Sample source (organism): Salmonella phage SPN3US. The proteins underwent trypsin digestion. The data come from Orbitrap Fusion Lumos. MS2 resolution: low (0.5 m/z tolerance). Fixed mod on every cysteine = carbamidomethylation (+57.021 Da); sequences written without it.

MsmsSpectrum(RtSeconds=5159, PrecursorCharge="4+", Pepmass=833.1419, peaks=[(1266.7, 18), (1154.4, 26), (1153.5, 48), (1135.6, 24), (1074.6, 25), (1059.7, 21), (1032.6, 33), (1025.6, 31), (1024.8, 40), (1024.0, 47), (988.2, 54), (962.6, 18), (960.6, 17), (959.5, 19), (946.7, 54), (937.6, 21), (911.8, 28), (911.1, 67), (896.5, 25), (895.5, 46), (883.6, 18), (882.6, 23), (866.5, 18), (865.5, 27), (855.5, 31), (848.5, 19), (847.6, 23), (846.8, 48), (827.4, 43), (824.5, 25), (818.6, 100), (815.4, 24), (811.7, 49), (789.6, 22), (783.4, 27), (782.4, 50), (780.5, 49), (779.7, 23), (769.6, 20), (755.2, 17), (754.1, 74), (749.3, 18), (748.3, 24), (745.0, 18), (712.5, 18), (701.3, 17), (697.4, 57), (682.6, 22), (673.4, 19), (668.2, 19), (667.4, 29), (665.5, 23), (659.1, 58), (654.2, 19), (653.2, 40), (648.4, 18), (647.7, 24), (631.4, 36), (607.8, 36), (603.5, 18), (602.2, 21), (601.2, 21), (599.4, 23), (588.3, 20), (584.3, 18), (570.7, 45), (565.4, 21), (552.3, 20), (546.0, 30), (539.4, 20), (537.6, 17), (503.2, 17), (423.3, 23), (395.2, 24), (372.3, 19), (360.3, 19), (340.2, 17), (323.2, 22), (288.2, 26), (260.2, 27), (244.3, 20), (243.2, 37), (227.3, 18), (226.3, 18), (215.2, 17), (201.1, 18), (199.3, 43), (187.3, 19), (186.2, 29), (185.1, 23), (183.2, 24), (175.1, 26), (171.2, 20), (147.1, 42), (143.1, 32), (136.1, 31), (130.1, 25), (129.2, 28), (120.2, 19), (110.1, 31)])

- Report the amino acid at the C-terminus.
  Residue: lysine (K).

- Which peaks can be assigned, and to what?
  818.6 (b15++), 754.1 (b14++), 911.1 (b17++), 697.4 (b13++), 946.7 (b18++), 782.4 (y6), 846.8 (b16++), 1153.5 (y9), 895.5 (y7), 147.1 (y1), 607.8 (b17+++), 631.4 (b18+++), 1032.6 (b20++), 110.1 (immonium H), 136.1 (immonium Y), 667.4 (y5), 129.2 (y1-H2O), 783.4 (y6 iso1), 260.2 (y2), 1154.4 (y9 iso1), 896.5 (y7 iso1), 1135.6 (y9-H2O), 815.4 (b7), 423.3 (y3), 552.3 (y4), 1266.7 (y10)

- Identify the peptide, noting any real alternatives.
  DKHM(ox)TADAAAHEVIEGQATALEELDDEYLK (firm)

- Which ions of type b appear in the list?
  b7, b13, b14, b15, b16, b17, b18 and b20.

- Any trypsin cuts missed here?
  1 (after K2).

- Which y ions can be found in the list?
  y1, y2, y3, y4, y5, y6, y7, y9 and y10.

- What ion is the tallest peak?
  The peak at m/z 818.6 is assigned to b15++, which represents the first 15 residues (DKHMTADAAAHEVIE), charge 2+.